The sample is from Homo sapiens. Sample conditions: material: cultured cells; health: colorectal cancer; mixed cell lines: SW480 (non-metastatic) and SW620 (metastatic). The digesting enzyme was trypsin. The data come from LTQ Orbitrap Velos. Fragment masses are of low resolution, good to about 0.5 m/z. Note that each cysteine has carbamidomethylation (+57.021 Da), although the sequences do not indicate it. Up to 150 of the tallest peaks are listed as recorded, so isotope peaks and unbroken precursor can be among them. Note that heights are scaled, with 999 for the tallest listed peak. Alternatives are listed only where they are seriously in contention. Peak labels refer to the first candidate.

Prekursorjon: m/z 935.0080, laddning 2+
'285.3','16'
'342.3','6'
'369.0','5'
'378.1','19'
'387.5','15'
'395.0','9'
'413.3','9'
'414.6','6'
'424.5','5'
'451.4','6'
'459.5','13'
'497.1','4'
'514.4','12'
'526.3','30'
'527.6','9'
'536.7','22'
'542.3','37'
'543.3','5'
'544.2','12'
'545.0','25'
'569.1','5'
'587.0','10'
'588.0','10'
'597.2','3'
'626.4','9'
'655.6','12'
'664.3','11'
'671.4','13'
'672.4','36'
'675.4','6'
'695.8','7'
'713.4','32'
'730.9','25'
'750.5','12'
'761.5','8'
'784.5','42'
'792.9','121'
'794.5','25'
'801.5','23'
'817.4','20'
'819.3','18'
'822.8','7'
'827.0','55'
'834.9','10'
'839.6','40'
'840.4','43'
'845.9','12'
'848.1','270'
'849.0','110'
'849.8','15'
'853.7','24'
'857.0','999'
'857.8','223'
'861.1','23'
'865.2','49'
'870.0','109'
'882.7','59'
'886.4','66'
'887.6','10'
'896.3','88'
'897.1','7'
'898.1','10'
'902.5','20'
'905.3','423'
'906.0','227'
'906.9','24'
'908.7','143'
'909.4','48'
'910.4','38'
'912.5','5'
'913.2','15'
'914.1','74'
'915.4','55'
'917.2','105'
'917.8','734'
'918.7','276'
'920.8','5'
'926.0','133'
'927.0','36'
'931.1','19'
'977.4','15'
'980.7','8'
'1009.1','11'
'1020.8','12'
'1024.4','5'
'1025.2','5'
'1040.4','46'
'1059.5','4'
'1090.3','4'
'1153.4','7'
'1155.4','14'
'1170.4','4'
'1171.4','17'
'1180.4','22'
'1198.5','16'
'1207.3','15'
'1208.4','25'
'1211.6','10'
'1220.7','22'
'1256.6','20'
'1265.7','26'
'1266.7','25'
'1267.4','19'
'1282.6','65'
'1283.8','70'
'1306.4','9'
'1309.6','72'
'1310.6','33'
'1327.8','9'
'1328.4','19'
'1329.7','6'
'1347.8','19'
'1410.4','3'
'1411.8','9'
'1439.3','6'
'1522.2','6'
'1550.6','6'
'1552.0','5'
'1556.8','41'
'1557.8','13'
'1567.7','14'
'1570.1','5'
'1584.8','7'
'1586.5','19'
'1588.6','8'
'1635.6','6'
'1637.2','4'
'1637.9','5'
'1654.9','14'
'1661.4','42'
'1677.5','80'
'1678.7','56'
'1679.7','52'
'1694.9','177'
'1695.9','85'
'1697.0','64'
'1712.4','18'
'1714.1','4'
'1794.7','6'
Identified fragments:
  542.3 b4+
  543.3 b4+ isotope
  784.5 b6+
  792.9 y12++
  848.1 b13++ or y13-H2O++
  857.0 y13++
  926.0 prec-H2O++
  1040.4 b8+
  1265.7 b10-NH3+
  1266.7 b10-NH3+ isotope
  1282.6 b10+
  1309.6 y10-H2O+
  1694.9 b13+
  1695.9 b13+ isotope
Top candidate: RKQEELQQLEQQRR, very strong, 99%
Chemical formula: C76H133N29O26; Monoisotopic mass: 1867.9977 Da; Cleavages seen: 7 of 13; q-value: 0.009; Protein: Plectin (PLEC, Q15149); Taxon: Homo sapiens; Precursor neutral mass: 1868.001 Da; Residues whose order the peaks leave open: Q3-E4, E5-L6, L9-E10, Q11-R13